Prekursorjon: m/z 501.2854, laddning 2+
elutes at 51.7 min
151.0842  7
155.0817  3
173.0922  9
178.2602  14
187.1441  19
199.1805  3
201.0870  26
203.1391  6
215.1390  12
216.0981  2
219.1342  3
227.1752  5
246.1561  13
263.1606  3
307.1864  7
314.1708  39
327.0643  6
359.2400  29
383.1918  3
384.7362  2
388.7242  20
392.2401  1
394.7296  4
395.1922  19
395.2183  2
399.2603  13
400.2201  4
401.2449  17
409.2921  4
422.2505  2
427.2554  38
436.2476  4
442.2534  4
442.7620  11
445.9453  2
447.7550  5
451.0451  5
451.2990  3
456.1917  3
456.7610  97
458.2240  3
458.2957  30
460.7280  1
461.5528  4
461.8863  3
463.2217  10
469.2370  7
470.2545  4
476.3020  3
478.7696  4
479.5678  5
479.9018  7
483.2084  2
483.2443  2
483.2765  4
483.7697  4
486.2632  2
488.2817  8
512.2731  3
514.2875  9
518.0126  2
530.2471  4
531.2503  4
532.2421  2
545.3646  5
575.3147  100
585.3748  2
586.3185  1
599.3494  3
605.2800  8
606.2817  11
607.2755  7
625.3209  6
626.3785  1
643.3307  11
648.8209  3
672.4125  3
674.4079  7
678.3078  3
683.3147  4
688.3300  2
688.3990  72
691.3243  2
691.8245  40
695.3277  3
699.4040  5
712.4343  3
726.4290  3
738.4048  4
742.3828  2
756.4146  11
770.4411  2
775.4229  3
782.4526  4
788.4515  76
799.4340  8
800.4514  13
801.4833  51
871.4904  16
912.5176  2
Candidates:
1. AEIISEIRA, 0.99
Elemental formula: C43H76N12O15
Monoisotopic mass: 1000.5553 Da
Share of listed intensity explained: 52%
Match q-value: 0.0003
Protein: 2'-5'-oligoadenylate synthase 3 (OAS3, Q9Y6K5)
Protein's organism: Homo sapiens
Residues the ladder does not order: A1-E2
Explained peaks:
575.3147	y5
456.7610	b8 2+
688.3990	y6
801.4833	y7
314.1708	b3
427.2554	b4
359.2400	y3
201.0870	b2
401.2449	y7 2+
246.1561	y2
399.2603	a4
643.3307	b6
756.4146	b7
514.2875	b5
173.0922	a2
488.2817	y4
625.3209	b6-H2O
447.7550	b8-H2O 2+
227.1752	internal II
738.4048	b7-H2O
199.1805	internal II-CO
912.5176	b8
392.2401	y7-H2O 2+
Likely also present: TLNEKLTAL [z=2] - y2 203.1391, b2 215.1390, b4 458.2240, y5 545.3646, b5 586.3185, y6 674.4079, b6 699.4040, y7 788.4515, b7 800.4514, b8 871.4904

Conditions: The analysed material came from Homo sapiens. The sample: material: brain tumor tissue; clinical group: medulloblastoma; extract: HLA class I immunoprecipitation (W6/32). Peptides analyzed as is, no protease digest. For these measurements the instrument was Orbitrap Fusion Lumos and fragmentation was done by CID.